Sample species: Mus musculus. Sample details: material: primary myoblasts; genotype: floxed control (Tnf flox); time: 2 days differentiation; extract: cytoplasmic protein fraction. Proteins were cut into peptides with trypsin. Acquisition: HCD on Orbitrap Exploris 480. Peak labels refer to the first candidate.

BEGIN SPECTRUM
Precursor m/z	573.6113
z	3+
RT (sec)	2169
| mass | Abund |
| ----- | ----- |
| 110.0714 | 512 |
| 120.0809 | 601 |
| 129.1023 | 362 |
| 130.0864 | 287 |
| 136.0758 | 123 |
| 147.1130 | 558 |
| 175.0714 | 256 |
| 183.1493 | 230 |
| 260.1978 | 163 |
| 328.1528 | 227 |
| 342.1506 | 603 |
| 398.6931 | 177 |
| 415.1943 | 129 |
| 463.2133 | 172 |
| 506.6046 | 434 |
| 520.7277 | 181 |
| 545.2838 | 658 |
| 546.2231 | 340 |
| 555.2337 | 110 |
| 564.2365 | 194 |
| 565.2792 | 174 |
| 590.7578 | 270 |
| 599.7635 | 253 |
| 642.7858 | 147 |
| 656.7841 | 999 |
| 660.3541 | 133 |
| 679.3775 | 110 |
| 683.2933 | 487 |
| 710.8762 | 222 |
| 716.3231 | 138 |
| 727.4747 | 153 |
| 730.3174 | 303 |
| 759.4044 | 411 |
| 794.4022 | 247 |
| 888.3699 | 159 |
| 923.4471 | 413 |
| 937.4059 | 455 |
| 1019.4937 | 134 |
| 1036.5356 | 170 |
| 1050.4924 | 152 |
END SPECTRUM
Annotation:
147.1130 → y_1 +K
260.1978 → y_2 +I
679.3775 → y_6
794.4022 → y_7 +D
923.4471 → y_8 +E
1036.5356 → y_9 +L
415.1943 → b_3 +REE
683.2933 → b_5 +MH
342.1506 → b_5²⁺
398.6931 → b_6²⁺ +L
463.2133 → b_7²⁺ +E
520.7277 → b_8²⁺ +D
599.7635 → b_10²⁺ +SA
656.7841 → b_11²⁺ +N
730.3174 → b_12²⁺ +F
129.1023 → y_1-H2O
130.0864 → y_1-NH3
555.2337 → b_9-H2O²⁺
590.7578 → b_10-H2O²⁺
110.0714 → H immonium
120.0809 → F immonium
Candidate sequences:
  REEMHLEDSANFIK | high
Modified residues: none
Formula: C73H115N21O25S
Error: +1.6 ppm
Backbone bonds with an ion: 9 of 13
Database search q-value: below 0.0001
Precursor neutral mass: 1717.812 Da
Stretches of unproven order: R1-E3, M4-H5, S9-A10